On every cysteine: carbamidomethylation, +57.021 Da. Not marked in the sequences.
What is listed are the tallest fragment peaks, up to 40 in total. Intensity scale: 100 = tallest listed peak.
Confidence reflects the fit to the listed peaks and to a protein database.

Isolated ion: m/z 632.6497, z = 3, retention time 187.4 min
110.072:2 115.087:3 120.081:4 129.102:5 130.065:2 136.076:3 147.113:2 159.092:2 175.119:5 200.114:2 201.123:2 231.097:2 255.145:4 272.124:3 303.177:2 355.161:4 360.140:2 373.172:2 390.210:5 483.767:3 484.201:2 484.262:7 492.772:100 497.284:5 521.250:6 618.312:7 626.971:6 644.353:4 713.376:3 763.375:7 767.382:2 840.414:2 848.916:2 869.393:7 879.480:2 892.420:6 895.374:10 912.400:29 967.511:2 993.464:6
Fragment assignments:
m/z 120.081: immonium F
m/z 136.076: immonium Y
m/z 159.092: immonium W
m/z 175.119: y1+
m/z 200.114: b1+
m/z 255.145: y2-NH3+
m/z 483.767: y8-H2O++
m/z 484.262: y8-NH3++
m/z 492.772: y8++
m/z 497.284: y4+
m/z 626.971: p-NH3+++
m/z 644.353: y5+
m/z 713.376: int PSRFPQ
m/z 767.382: y12++
m/z 848.916: y13++
m/z 895.374: b6-NH3+
m/z 912.400: b6+
m/z 967.511: y8-NH3+
Suggested sequence: (+43.01)-RYFTWDPSRFPQPR
Chance of being right: 90%
Precursor error: +2.4 ppm
Intensity explained: 70%

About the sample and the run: Derived from Homo sapiens. Sample details: material: cell line; strain: SNU119. The digestion used trypsin. Note that fragmentation was by HCD.